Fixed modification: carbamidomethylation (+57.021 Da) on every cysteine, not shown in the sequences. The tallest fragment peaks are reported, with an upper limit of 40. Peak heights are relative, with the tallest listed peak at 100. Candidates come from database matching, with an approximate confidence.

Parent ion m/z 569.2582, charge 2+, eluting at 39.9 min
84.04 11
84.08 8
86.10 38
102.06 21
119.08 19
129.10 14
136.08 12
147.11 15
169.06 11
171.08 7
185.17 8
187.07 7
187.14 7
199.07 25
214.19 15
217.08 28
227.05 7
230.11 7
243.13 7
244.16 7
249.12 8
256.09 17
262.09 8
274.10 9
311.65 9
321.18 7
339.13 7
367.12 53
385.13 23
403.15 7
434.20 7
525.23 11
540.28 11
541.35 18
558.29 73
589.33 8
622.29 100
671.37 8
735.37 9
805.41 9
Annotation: 147.11 (y_1) | 321.18 (y_3) | 525.23 (y_5) | 622.29 (y_6) | 311.65 (y_6 2+) | 735.37 (y_7) | 187.07 (b_2) | 274.10 (b_3) | 403.15 (b_4) | 129.10 (y_1-H2O) | 558.29 (y_6-CH4SO) | 671.37 (y_7-CH4SO) | 169.06 (b_2-H2O) | 256.09 (b_3-H2O) | 385.13 (b_4-H2O) | 102.06 (a_1) | 199.07 (SE-H2O internal) | 217.08 (SE internal) | 243.13 (EL internal) | 84.04 (immonium E-H2O) | 84.08 (immonium K-NH3) | 86.10 (immonium L/I)
Best candidate: EGSELPGM[Oxidation]SSK
Conf.: near certain, 99%
PTMs: oxidation on M8; Elemental formula: C45H76N12O20S; Monoisotopic mass: 1136.5020 Da; Precursor error: -0.1 ppm; Bonds covered: 7 of 10; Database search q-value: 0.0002; Precursor neutral mass: 1136.502 Da; Residues the ladder does not order: E1-G2, G7-M8

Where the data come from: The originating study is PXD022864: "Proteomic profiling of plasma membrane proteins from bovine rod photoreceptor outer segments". The study's record names Bos taurus and Mus musculus. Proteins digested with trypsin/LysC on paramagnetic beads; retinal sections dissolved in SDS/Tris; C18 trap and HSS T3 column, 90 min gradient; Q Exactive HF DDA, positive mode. Sample conditions: material: retina serial section; section number: 1. Protease used: trypsin. MS instrument: Q Exactive HF | fragmentation: HCD.